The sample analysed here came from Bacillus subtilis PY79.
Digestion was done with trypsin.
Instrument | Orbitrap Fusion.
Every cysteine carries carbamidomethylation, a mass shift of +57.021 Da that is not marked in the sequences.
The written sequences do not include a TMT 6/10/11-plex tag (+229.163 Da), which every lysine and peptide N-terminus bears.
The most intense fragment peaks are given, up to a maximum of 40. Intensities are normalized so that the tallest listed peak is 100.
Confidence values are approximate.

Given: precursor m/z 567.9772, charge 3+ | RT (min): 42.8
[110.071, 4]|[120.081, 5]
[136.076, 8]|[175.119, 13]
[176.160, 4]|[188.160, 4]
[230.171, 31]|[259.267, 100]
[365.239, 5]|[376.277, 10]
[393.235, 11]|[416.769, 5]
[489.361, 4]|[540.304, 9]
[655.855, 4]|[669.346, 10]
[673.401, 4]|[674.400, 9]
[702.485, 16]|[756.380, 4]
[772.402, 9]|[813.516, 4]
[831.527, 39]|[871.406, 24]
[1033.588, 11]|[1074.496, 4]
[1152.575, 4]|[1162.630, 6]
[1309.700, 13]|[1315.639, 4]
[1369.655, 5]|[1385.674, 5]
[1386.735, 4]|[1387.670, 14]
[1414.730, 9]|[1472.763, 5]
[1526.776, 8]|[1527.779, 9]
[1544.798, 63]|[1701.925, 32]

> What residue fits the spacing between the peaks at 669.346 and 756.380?
Gap of 87.034 observed, consistent with residue mass 87.032 for serine (S).

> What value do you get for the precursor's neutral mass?
With 1.00728 as the proton mass, (m/z − 1.00728) × 3 = 1700.910 Da.

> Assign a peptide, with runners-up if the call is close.
YFESDEGKIR
ID confidence: 99%

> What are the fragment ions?
y(5) = 831.527, prec = 1701.925, cleaved tag = 230.171, b(5) = 871.406, y(4) = 702.485, y(1) = 175.119, y(9) = 1309.700, y(7) = 1033.588, b(1) = 393.235, b(3) = 669.346, b(8) = 1414.730, b(2) = 540.304, Imm-Y = 136.076, y(8) = 1162.630, a(1) = 365.239, Imm-F = 120.081, a(8) = 1386.735, y(5)-H2O = 813.516, b(4) = 756.380